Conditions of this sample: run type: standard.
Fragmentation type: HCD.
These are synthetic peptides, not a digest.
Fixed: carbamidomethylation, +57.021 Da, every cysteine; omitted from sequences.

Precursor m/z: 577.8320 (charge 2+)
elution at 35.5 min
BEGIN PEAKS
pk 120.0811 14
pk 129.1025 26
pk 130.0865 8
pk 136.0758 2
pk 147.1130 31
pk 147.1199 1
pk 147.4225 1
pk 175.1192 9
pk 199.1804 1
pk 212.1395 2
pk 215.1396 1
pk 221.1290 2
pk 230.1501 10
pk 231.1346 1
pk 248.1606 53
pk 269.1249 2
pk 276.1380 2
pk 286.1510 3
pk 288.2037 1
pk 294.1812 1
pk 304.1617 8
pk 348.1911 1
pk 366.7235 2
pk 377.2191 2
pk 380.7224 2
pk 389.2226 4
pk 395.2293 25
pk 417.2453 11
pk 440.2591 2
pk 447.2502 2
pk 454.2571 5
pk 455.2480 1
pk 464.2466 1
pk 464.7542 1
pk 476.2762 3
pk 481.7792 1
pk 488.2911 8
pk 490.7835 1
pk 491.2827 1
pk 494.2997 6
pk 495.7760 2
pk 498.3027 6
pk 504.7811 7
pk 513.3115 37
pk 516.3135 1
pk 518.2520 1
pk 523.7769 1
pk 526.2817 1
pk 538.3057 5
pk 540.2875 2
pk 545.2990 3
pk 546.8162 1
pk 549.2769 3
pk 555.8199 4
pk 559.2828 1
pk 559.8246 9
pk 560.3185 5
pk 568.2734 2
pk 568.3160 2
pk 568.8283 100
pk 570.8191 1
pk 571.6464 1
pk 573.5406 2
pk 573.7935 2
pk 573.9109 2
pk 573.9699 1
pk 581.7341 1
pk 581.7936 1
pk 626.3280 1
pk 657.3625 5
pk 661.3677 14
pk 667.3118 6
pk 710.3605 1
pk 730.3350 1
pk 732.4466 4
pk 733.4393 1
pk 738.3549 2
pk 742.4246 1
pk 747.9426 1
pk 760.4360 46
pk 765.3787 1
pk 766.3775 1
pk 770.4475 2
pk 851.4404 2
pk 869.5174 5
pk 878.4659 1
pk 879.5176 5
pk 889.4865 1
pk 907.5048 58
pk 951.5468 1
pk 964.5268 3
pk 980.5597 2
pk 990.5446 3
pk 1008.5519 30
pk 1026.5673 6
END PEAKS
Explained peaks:
| m/z | ion |
|---|---|
| 147.1130 | y(1) |
| 248.1606 | y(2) |
| 395.2293 | y(3) |
| 494.2997 | y(4) |
| 657.3625 | y(5) |
| 770.4475 | y(6) |
| 869.5174 | y(7) |
| 513.3115 | y(8)(2+) |
| 286.1510 | b(2) |
| 498.3027 | b(4) |
| 661.3677 | b(5) |
| 760.4360 | b(6) |
| 380.7224 | b(6)(2+) |
| 907.5048 | b(7) |
| 454.2571 | b(7)(2+) |
| 1008.5519 | b(8) |
| 504.7811 | b(8)(2+) |
| 129.1025 | y(1)-18 |
| 130.0865 | y(1)-17 |
| 230.1501 | y(2)-18 |
| 231.1346 | y(2)-17 |
| 377.2191 | y(3)-18 |
| 269.1249 | b(2)-17 |
| 742.4246 | b(6)-18 |
| 889.4865 | b(7)-18 |
| 990.5446 | b(8)-18 |
| 495.7760 | b(8)-18(2+) |
| 732.4466 | a(6) |
| 980.5597 | a(8) |
| 568.8283 | parent-18(2+) |
| 348.1911 | internal VFT |
| 120.0811 | F immonium |
| 136.0758 | Y immonium |
Best hit: ERVLYVFTK
ID confidence: 99%
Formula: C55H87N13O14
Mass error: -0.1 ppm
Explained intensity: 77%
Cleavages seen: 8 of 8
Measured neutral mass: 1153.649 Da